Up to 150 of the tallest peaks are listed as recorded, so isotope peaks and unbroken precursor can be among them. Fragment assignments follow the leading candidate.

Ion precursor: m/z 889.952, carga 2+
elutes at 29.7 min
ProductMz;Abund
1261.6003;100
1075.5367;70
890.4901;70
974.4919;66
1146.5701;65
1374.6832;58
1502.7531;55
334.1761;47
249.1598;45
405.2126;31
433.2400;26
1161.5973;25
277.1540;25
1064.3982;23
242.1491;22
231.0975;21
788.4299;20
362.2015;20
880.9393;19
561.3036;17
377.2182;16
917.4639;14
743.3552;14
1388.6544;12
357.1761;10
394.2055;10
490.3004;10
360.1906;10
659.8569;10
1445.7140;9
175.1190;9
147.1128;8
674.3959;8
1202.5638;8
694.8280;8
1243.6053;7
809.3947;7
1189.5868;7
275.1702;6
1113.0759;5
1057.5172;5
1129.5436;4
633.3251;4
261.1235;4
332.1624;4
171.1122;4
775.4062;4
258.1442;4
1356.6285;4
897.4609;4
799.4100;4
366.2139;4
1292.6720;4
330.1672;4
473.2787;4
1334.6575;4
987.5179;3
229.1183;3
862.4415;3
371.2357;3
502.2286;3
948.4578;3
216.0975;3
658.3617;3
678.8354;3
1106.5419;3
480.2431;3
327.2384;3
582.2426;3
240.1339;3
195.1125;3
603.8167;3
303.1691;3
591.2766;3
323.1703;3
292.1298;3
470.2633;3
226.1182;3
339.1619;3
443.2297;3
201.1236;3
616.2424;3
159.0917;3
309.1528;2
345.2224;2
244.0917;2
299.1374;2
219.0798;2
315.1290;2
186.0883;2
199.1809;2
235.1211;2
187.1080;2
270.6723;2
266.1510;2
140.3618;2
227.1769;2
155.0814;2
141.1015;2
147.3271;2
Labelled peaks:
- 147.1128: y(1) +K
- 275.1702: y(2) +Q
- 362.2015: y(3) +S
- 433.2400: y(4) +A
- 561.3036: y(5) +Q
- 674.3959: y(6) +L
- 788.4299: y(7) +N
- 917.4639: y(8) +E
- 974.4919: y(9) +G
- 1075.5367: y(10) +T
- 1146.5701: y(11) +A
- 1261.6003: y(12) +D
- 1374.6832: y(13) +L
- 1445.7140: y(14) +A
- 1502.7531: y(15) +G
- 277.1540: b(2) +YL
- 334.1761: b(3) +G
- 405.2126: b(4) +A
- 633.3251: b(6) +LD
- 862.4415: b(9) +ATG
- 258.1442: y(2)-NH3
- 1057.5172: y(10)-H2O
- 1129.5436: y(11)-NH3
- 1243.6053: y(12)-H2O
- 678.8354: y(13)-H2O^2
- 743.3552: y(15)-NH3^2
- 799.4100: y(16)-H2O^2
- 249.1598: a(2)
- 377.2182: a(4)
- 880.9393: prec-H2O^2
- 171.1122: internal LG
- 201.1236: internal LD-CO
- 216.0975: internal SQ
- 229.1183: internal LD
- 242.1491: internal LQ
- 244.0917: internal EN
- 357.1761: internal ENL
ID: YLGALDATGENLQASQK
Probability correct: 0.99
Mods: none; Molecular formula: C76H123N21O28; Matched intensity: 69%; Bonds covered: 15 of 16; Order not shown by the fragments: Y1-L2

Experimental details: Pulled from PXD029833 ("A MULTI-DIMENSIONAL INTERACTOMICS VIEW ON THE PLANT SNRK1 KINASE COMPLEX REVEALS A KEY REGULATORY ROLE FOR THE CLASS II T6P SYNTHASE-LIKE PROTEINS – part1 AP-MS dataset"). The sample derives from Arabidopsis thaliana. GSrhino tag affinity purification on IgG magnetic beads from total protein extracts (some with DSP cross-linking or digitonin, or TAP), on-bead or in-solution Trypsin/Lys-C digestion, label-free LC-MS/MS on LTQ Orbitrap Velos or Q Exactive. The sample was digested using trypsin.